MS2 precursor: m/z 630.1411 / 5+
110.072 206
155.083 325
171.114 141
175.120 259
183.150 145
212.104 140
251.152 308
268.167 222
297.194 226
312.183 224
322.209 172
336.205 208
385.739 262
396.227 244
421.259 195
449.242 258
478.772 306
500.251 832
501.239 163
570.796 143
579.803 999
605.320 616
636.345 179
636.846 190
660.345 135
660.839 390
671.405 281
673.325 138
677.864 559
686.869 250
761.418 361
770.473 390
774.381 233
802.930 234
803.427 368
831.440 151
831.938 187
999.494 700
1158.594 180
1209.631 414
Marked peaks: 110.072 imm. H | 155.083 internal GP | 171.114 internal GL | 175.120 y1 | 212.104 internal GPG | 251.152 b2 | 268.167 internal LGP | 312.183 y2 | 336.205 b6²⁺ | 385.739 b7²⁺ | 396.227 internal PGLQ | 421.259 b8²⁺ | 449.242 y3 | 478.772 b9²⁺ | 500.251 y8²⁺ | 570.796 b11-H2O²⁺ | 579.803 b11²⁺ | 605.320 y10²⁺ | 636.345 b12²⁺ | 636.846 b12²⁺ M+1 | 660.345 y11-H2O²⁺ | 660.839 y11-NH3²⁺ | 671.405 b6 | 677.864 b13-H2O²⁺ | 686.869 b13²⁺ | 770.473 b7 | 774.381 y6 | 802.930 y14²⁺ | 803.427 y14²⁺ M+1 | 831.440 y15²⁺ | 831.938 y15²⁺ M+1 | 999.494 y8 | 1158.594 b11 | 1209.631 y10
Best match: HLLHGLVADSN(deam)LTLGPGLQPLPQTSHHHR
Confidence: 99%
Modifications: deamidation on N11
Elemental formula: C139H220N44O40
Theoretical neutral mass: 3145.6533 Da
Precursor error: +5.0 ppm
Source protein: Insulin-like 3 (INSL3, P51460)
Protein positions: 74-102
Measured neutral mass: 3145.669 Da
Order not fixed by the main ion series: H1-L2, L3-L6, S10-N11, P16-Q19, P20-L21, P22-Q23, T24-H26

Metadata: Source species: Homo sapiens. Digested with trypsin. Fragmentation mode: HCD.